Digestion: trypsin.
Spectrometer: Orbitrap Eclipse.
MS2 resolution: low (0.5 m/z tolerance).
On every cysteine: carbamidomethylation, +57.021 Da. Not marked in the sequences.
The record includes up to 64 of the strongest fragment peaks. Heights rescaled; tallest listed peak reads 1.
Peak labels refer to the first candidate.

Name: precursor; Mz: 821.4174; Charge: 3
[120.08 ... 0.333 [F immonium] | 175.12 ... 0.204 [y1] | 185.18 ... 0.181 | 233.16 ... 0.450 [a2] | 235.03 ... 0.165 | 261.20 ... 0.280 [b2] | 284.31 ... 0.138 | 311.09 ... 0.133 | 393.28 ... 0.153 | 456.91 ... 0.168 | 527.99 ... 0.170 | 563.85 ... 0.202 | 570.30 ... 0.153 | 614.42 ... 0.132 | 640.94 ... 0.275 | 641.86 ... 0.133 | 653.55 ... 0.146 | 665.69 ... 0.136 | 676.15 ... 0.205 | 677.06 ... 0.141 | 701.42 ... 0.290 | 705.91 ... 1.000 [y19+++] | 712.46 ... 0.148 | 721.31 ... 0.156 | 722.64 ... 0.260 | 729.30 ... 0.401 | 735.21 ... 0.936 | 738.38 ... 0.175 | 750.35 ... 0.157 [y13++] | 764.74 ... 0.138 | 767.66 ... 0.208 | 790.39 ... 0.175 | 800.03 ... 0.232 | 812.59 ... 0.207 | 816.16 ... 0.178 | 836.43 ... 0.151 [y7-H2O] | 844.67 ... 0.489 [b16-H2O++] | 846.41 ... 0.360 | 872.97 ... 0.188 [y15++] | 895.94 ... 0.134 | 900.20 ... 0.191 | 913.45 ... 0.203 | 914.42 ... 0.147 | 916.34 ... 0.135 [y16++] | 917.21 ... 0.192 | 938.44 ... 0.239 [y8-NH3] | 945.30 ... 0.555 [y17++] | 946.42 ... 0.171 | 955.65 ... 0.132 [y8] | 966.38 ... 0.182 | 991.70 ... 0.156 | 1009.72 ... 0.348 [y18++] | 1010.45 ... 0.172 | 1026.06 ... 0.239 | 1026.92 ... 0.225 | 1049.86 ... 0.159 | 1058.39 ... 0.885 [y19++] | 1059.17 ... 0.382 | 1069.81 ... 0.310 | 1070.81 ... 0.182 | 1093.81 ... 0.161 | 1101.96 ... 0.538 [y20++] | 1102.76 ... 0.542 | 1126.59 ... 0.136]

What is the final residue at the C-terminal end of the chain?
Residue: arginine (R).

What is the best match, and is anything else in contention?
  LFSPEGSFVM(ox)APEVTPETPVRR	0.99